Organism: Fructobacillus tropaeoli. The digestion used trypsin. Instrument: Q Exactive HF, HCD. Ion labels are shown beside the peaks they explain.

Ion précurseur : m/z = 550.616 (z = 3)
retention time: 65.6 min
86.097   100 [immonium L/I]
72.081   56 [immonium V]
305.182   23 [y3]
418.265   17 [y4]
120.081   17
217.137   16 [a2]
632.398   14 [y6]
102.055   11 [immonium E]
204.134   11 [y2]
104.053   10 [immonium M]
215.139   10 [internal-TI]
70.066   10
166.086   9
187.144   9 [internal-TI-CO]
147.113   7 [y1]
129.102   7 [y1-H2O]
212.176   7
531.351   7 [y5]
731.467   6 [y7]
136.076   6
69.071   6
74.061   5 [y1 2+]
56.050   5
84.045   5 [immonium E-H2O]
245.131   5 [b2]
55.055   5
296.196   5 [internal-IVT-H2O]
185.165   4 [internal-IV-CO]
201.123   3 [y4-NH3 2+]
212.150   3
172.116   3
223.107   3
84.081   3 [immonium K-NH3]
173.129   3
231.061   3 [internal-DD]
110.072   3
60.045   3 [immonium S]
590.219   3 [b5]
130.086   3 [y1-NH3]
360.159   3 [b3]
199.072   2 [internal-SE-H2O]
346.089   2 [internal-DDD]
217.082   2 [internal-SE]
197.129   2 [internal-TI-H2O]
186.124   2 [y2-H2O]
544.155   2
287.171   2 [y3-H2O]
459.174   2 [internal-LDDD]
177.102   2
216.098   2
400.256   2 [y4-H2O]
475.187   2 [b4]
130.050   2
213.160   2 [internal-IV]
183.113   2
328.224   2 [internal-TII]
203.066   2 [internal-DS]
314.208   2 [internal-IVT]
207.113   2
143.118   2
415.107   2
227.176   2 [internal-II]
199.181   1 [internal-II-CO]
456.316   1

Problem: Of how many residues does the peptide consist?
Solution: It contains 15 residues.

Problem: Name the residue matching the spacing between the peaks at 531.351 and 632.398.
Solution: Subtraction gives 101.047, which matches the residue mass of threonine (T) (101.048).

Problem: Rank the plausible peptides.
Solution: MLDDDSEIVTIITGK - 99%

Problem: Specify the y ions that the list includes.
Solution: y1, y2, y3, y4, y5, y6 and y7.